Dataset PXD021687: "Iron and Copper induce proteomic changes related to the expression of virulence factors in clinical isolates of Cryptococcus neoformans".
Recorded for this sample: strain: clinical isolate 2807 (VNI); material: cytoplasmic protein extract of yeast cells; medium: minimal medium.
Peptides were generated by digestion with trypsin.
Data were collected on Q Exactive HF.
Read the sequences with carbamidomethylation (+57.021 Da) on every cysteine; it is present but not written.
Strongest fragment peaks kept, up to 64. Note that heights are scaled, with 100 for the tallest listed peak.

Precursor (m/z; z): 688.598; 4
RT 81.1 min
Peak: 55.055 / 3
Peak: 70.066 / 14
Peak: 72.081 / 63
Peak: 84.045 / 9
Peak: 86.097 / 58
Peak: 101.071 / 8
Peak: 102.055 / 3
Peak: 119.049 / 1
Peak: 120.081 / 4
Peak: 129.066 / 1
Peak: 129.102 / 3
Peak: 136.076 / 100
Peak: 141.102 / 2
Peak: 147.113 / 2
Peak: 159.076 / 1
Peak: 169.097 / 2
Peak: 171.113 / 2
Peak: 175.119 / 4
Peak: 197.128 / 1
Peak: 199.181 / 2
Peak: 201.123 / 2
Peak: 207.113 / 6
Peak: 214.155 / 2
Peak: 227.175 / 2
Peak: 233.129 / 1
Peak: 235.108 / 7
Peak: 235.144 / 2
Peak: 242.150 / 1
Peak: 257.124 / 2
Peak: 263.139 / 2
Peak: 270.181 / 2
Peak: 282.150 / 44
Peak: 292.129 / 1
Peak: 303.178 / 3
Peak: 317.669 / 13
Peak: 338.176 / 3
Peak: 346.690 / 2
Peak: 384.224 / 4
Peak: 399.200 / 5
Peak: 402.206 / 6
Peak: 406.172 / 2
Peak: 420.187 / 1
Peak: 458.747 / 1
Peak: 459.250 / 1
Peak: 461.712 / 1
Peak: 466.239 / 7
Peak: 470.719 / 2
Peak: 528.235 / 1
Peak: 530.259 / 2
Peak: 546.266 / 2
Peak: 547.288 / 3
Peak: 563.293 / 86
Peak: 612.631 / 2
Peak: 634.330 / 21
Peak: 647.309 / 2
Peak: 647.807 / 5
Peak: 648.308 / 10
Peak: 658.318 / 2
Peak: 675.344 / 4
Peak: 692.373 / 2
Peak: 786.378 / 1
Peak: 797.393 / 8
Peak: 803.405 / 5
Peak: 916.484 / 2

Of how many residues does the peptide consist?
23 residues long.

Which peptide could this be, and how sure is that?
LGVNYQQLPCNRPVSEVYAPYQR
Reliability: very strong, 99%

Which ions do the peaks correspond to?
imm(P) at 70.066 | imm(V) at 72.081 | imm(E-H2O) at 84.045 | imm(L/I) at 86.097 | imm(Q) at 101.071 | imm(E) at 102.055 | imm(Y) at 136.076 | internal AP-CO at 141.102 | internal AP at 169.097 | b2 at 171.113 | y1 at 175.119 | internal PV at 197.128 | internal YA-CO at 207.113 | internal QL-CO at 214.155 | internal YA at 235.108 | internal VY-CO at 235.144 | internal QL at 242.150 | internal QQ at 257.124 | internal VY at 263.139 | b3 at 270.181 | y4^2 at 282.150 | internal YQ at 292.129 | y2 at 303.178 | y5^2 at 317.669 | b4 at 384.224 | y6^2 at 399.200 | internal NYQ at 406.172 | internal YQQ at 420.187 | y3 at 466.239 | internal PCNR at 528.235 | b5-NH3 at 530.259 | y4-NH3 at 546.266 | b5 at 547.288 | y4 at 563.293 | y15^3 at 612.631 | y5 at 634.330 | b6-NH3 at 658.318 | b6 at 675.344 | b7-NH3 at 786.378 | y6 at 797.393 | b7 at 803.405 | b8 at 916.484

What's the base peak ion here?
The peak at m/z 136.076 comes from imm(Y), that is, the immonium ion of tyrosine.

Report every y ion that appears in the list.
y1, y2, y3, y4, y5, y6 and y15.